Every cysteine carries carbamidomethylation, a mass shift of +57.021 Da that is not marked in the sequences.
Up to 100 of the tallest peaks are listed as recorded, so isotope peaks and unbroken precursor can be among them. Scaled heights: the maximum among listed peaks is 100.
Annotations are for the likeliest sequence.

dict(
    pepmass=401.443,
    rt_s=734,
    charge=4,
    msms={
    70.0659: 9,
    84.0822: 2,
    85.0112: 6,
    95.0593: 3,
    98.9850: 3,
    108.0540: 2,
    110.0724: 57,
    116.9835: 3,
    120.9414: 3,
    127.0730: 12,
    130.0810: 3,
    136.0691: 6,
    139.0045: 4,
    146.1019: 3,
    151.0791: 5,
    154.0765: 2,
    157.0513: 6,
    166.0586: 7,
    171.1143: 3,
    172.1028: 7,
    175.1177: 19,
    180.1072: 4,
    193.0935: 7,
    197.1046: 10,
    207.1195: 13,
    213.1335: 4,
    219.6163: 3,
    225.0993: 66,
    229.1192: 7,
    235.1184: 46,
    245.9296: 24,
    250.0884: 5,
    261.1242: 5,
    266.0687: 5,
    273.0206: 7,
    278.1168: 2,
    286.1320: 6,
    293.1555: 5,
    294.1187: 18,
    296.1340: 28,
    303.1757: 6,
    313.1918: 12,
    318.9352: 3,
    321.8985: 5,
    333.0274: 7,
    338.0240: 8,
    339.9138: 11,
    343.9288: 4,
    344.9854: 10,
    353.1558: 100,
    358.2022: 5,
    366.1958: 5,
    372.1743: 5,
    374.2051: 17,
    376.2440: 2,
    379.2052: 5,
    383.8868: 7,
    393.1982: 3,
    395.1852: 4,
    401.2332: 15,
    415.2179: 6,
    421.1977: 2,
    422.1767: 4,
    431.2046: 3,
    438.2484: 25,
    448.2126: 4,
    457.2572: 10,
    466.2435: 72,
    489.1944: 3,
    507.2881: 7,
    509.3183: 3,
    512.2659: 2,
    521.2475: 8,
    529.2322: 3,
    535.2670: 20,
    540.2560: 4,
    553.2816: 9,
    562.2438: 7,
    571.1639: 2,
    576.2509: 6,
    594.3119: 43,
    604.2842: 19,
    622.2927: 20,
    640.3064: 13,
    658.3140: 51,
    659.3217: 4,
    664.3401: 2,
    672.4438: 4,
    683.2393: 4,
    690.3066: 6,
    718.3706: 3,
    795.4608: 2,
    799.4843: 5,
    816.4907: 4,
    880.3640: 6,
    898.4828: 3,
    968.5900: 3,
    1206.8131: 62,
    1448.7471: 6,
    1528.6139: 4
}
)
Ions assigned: 70.0659 -> P immonium | 110.0724 -> H immonium | 171.1143 -> internal-GL | 175.1177 -> y1 | 197.1046 -> a2 | 225.0993 -> b2 | 235.1184 -> internal-PH | 261.1242 -> y4++ | 296.1340 -> b3 | 303.1757 -> y2 | 353.1558 -> b4 | 372.1743 -> internal-PHH | 379.2052 -> internal-HAGL | 466.2435 -> b5 | 521.2475 -> y4 | 535.2670 -> b6-H2O | 553.2816 -> b6 | 594.3119 -> y5-CH4SO | 622.2927 -> b7-H2O | 640.3064 -> b7 | 658.3140 -> y5 | 659.3217 -> y5 13C
Suggested sequence: SHAGLSSAPHHM[Oxidation]AQR - firm, 99%
Mods: oxidation on M12
Formula: C65H103N25O21S
Calculated mass: 1601.7481 Da
Explained intensity: 53%
Bond coverage: 10 of 14
Protein match: Ankyrin repeat domain-containing protein 55 (ANKRD55, Q3KP44)
Residues: 455-469
Protein's organism: Homo sapiens
Termini: one end was not made by the enzyme

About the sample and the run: The sample was obtained from Homo sapiens. Conditions of this sample: strain: HEK293; material: cells; genotype: overexpression of FLAG-ANKRD55 isoform 001; extract: total protein extract, FLAG immunoprecipitate; method: nanoLC-MS/MS, LTQ Orbitrap XL, DDA CID. The digest was prepared with trypsin. Fragmentation used: CID.